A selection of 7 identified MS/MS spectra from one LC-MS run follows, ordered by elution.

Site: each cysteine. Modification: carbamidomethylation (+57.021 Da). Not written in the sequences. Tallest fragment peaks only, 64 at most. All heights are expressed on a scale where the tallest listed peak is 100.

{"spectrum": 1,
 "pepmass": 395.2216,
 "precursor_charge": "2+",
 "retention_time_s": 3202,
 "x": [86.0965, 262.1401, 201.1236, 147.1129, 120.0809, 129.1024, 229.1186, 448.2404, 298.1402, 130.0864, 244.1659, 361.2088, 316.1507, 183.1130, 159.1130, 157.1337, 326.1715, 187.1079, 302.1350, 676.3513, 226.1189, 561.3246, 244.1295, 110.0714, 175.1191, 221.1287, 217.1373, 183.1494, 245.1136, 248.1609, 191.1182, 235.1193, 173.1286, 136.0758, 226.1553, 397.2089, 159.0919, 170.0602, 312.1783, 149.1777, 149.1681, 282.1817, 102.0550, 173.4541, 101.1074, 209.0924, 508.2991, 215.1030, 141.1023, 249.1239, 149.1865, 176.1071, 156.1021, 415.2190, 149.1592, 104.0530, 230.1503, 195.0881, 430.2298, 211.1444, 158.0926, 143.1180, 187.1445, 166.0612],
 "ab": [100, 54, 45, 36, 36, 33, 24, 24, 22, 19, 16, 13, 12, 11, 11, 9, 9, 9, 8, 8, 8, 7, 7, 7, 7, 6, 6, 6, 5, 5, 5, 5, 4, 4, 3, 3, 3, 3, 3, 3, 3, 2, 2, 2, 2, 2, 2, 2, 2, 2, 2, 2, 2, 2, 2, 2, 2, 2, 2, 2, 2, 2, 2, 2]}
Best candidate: IDISVDK 99%
Molecular formula: C34H60N8O13
Mass error: +0.8 ppm
Share of listed intensity explained: 69%
Fragment matches: imm L/I = 86.0965, imm K = 101.1074, y1-H2O+ = 129.1024, y1-NH3+ = 130.0864, y1+ = 147.1129, internal SV-CO = 159.1130, internal SV = 187.1079, a2+ = 201.1236, internal VD = 215.1030, b2+ = 229.1186, y2-H2O+ = 244.1295, y2-NH3+ = 245.1136, y2+ = 262.1401, internal DIS-H2O = 298.1402, internal SVD = 302.1350, internal DIS = 316.1507, y3+ = 361.2088, internal DISV = 415.2190, y4-H2O+ = 430.2298, y4+ = 448.2404, y5+ = 561.3246, y6+ = 676.3513

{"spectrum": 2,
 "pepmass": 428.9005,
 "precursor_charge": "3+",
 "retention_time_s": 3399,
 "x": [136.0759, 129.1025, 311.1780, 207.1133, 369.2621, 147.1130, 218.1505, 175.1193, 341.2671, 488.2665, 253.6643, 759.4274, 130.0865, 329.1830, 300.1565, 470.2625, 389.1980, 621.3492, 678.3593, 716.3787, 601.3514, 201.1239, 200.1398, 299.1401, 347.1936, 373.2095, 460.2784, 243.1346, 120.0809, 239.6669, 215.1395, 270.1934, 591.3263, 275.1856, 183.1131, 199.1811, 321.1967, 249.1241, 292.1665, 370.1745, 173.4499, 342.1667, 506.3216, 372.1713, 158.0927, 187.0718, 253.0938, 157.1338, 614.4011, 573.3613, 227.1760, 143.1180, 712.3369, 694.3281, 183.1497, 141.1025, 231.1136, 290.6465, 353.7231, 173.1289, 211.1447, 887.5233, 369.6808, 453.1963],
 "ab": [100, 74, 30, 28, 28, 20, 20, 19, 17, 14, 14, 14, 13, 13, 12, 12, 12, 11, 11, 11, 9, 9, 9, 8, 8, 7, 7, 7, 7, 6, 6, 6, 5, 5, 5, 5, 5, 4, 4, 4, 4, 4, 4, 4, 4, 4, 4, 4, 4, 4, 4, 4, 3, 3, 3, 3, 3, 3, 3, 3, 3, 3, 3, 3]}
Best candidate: AYYKGELLEAK 99%
Molecular formula: C60H93N13O18
Mass error: +2.7 ppm
Share of listed intensity explained: 50%
Fragment matches: y1-H2O+ = 129.1025, y1-NH3+ = 130.0865, imm Y = 136.0759, y1+ = 147.1130, y2-H2O+ = 200.1398, y2-NH3+ = 201.1239, a2+ = 207.1133, y2+ = 218.1505, internal GEL = 300.1565, y3-H2O+ = 329.1830, y3+ = 347.1936, a3+ = 370.1745, y4+ = 460.2784, y5+ = 573.3613, b6-H2O+ = 694.3281, b6+ = 712.3369, y7+ = 759.4274, y8+ = 887.5233
Likely co-fragmented peptide: RLVHDLVM[Oxidation]MR, 3+, precursor 429.23. Ions: y1+ = 175.1193, b2+ = 270.1934, b3+ = 369.2621, y3+ = 453.1963, b4+ = 506.3216, b5+ = 621.3492

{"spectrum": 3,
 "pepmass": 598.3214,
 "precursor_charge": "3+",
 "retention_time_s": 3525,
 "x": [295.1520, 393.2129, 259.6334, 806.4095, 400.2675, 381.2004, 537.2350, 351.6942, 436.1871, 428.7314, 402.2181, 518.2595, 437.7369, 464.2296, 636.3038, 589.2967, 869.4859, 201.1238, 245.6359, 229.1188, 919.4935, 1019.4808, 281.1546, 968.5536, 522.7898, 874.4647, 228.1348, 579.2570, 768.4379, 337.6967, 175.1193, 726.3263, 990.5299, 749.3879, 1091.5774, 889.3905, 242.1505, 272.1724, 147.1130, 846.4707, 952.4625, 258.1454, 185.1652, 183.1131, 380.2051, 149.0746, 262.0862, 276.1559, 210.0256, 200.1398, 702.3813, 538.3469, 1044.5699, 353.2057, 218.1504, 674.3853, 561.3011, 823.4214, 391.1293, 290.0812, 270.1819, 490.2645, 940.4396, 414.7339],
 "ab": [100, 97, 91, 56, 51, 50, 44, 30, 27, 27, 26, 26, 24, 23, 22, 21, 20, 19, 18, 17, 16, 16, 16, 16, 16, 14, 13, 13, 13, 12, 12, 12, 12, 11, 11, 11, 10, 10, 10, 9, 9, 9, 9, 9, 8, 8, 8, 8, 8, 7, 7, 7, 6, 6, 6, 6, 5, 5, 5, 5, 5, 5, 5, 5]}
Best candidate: RSHHALTAIGLVTCEK 99%
Molecular formula: C76H129N25O23S
Mass error: +0.5 ppm
Share of listed intensity explained: 71%
Fragment matches: y1+ = 147.1130, internal VT-H2O = 183.1131, internal VT = 201.1238, internal AIG = 242.1505, y2-H2O+ = 258.1454, b4++ = 259.6334, internal TC = 262.0862, internal GLV = 270.1819, y2+ = 276.1559, internal CE = 290.0812, b5++ = 295.1520, b6++ = 351.6942, a3+ = 353.2057, b3+ = 381.2004, internal TCE = 391.1293, b7-H2O++ = 393.2129, b7++ = 402.2181, b8-H2O++ = 428.7314, y3+ = 436.1871, b8++ = 437.7369, a4+ = 490.2645, b4+ = 518.2595, b10++ = 522.7898, y4+ = 537.2350, a5+ = 561.3011, b5+ = 589.2967, y5+ = 636.3038, a6+ = 674.3853, b6+ = 702.3813, y6+ = 749.3879, y7+ = 806.4095, a8+ = 846.4707, b8+ = 874.4647, y8+ = 919.4935, y9+ = 990.5299, b10+ = 1044.5699, y10+ = 1091.5774

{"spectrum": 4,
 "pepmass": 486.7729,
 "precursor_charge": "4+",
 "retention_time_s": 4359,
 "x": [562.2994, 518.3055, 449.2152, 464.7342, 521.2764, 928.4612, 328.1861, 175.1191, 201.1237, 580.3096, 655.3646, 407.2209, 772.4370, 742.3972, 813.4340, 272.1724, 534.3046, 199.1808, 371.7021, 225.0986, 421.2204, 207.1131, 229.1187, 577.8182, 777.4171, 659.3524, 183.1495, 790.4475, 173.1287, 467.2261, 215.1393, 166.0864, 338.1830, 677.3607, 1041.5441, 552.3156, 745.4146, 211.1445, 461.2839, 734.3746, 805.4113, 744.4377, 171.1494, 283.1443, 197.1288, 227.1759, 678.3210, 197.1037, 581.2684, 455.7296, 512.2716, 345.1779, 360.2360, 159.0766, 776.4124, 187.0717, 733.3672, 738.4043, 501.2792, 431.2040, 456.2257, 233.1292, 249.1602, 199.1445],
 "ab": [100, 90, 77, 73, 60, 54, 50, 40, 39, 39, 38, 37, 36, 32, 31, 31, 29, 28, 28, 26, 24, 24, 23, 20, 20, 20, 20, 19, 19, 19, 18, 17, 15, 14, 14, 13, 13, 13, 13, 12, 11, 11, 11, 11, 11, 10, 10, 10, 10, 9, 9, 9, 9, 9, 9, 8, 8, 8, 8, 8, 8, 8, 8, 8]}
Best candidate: ELSHLPIIIDASHGTGKR 99%
Molecular formula: C85H142N26O26
Mass error: +1.9 ppm
Share of listed intensity explained: 80%
Fragment matches: internal AS = 159.0766, internal LS-CO = 173.1287, y1+ = 175.1191, internal LP-CO = 183.1495, internal DA = 187.0717, internal SH-CO = 197.1037, internal II-CO = 199.1808, internal LS = 201.1237, internal LP = 211.1445, a2+ = 215.1393, internal SH = 225.0986, internal II = 227.1759, internal ID = 229.1187, y6++ = 328.1861, internal LSH = 338.1830, y3+ = 360.2360, y7++ = 371.7021, y8++ = 407.2209, b4-H2O+ = 449.2152, y9-H2O++ = 455.7296, y9-NH3++ = 456.2257, y4+ = 461.2839, y9++ = 464.7342, b4+ = 467.2261, y5-NH3+ = 501.2792, y10-H2O++ = 512.2716, y5+ = 518.3055, y10++ = 521.2764, a5+ = 552.3156, b5-H2O+ = 562.2994, y11++ = 577.8182, b5+ = 580.3096, y6+ = 655.3646, b6-H2O+ = 659.3524, b6+ = 677.3607, y7+ = 742.3972, b7-H2O+ = 772.4370, b7+ = 790.4475, y8+ = 813.4340, y9+ = 928.4612, y10+ = 1041.5441

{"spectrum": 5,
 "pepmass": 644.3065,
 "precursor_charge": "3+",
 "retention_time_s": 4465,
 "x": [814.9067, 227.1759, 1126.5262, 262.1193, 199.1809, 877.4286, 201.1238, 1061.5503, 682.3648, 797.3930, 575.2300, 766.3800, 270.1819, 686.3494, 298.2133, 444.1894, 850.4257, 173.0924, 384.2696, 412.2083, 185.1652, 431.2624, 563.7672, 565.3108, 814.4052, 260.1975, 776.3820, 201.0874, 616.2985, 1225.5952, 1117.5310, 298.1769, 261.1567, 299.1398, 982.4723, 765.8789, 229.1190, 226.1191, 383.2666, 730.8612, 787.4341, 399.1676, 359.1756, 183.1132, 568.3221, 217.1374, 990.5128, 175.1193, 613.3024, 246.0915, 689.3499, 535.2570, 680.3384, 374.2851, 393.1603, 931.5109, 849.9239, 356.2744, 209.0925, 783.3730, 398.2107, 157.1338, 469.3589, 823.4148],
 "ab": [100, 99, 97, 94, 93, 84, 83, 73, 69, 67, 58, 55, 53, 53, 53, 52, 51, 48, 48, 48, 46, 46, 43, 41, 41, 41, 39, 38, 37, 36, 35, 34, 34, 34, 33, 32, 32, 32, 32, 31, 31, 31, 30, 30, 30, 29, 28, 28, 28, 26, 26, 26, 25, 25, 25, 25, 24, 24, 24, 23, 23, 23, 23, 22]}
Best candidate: EAFNMLVGSGQDGGHGLNK 99%
Molecular formula: C81H127N25O28S
Mass error: -1.4 ppm
Share of listed intensity explained: 30%
Fragment matches: a2+ = 173.0924, b2+ = 201.0874, y2+ = 261.1567, internal LVG = 270.1819, internal NML = 359.1756, internal FNM = 393.1603, y4+ = 431.2624, b4-H2O+ = 444.1894, y11++ = 535.2570, y12++ = 563.7672, y5+ = 568.3221, b5-H2O+ = 575.2300, y13++ = 613.3024, y7+ = 682.3648, y16-H2O++ = 783.3730, y8+ = 797.3930, y10+ = 982.4723, y12+ = 1126.5262, y13+ = 1225.5952

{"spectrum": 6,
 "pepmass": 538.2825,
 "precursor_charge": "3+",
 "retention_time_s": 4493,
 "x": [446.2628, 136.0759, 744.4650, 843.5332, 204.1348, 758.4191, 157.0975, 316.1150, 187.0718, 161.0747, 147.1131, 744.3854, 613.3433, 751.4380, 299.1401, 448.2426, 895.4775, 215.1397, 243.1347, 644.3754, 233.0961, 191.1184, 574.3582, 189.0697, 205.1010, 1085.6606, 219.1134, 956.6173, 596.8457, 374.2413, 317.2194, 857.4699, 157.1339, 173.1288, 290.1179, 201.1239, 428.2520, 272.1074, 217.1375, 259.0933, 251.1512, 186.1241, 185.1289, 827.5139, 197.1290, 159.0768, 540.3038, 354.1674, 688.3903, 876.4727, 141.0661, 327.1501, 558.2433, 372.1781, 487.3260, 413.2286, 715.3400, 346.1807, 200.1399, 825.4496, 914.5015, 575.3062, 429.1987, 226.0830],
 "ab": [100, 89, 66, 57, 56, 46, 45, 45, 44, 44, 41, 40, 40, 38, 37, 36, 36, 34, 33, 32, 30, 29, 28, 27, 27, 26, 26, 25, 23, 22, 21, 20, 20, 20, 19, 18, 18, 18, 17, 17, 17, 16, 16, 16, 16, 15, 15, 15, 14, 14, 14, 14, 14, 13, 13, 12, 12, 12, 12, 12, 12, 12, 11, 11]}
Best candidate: GMTMIALHNGGGVGIGK 99%
Molecular formula: C68H117N21O20S2
Mass error: +2.0 ppm
Share of listed intensity explained: 27%
Fragment matches: y1+ = 147.1131, a2+ = 161.0747, y2-H2O+ = 186.1241, b2+ = 189.0697, y2+ = 204.1348, b3-H2O+ = 272.1074, b3+ = 290.1179, y3+ = 317.2194, internal TMI = 346.1807, y4+ = 374.2413, y10++ = 448.2426, y12++ = 540.3038, y13++ = 596.8457, y8+ = 644.3754, y9+ = 758.4191, y10+ = 895.4775
Likely co-fragmented peptide: VGEEIEIVGIKPTTK, 3+, precursor 538.31. Ions: b2+ = 157.0975, y4+ = 446.2628, y5+ = 574.3582, y7+ = 744.4650, y8+ = 843.5332, y9+ = 956.6173, y10+ = 1085.6606

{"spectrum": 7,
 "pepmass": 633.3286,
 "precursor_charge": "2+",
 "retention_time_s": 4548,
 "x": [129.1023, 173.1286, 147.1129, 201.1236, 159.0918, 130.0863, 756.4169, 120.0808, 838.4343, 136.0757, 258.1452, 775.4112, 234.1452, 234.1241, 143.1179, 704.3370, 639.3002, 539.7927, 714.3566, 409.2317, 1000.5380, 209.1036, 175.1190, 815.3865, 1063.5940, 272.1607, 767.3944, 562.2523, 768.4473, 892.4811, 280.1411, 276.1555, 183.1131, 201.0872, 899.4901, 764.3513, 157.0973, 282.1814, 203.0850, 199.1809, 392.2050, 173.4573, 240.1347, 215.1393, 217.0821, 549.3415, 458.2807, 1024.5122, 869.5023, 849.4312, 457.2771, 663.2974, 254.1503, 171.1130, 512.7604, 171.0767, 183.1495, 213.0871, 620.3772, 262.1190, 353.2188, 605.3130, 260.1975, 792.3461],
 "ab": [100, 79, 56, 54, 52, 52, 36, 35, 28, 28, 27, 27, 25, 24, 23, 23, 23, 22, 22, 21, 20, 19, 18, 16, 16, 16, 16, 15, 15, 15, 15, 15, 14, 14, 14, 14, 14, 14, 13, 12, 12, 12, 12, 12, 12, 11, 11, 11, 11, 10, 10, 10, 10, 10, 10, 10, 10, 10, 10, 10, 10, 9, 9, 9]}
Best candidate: AGLWAKFEESK 99%
Molecular formula: C59H88N14O17
Mass error: -2.0 ppm
Share of listed intensity explained: 34%
Fragment matches: imm F = 120.0808, y1-H2O+ = 129.1023, y1-NH3+ = 130.0863, y1+ = 147.1129, imm W = 159.0918, y2+ = 234.1452, y8++ = 512.7604, y5+ = 639.3002, b7-H2O+ = 756.4169, y6+ = 767.3944, y7+ = 838.4343, y8+ = 1024.5122

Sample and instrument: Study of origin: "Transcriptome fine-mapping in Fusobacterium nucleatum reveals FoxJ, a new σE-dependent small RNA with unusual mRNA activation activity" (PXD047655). The origin of the sample is Fusobacterium nucleatum subsp. nucleatum ATCC 23726. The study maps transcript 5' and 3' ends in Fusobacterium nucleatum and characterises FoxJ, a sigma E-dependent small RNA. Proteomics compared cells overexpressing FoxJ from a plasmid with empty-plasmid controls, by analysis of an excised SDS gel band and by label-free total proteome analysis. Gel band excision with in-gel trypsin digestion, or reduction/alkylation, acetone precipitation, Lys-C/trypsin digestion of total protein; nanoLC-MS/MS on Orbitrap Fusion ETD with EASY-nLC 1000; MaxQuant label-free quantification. Recorded for this sample: strain: ATCC 23726; material: cells; genome: NZ_CP028109.1. Proteolysis was carried out with trypsin. Measured on Orbitrap Fusion (HCD).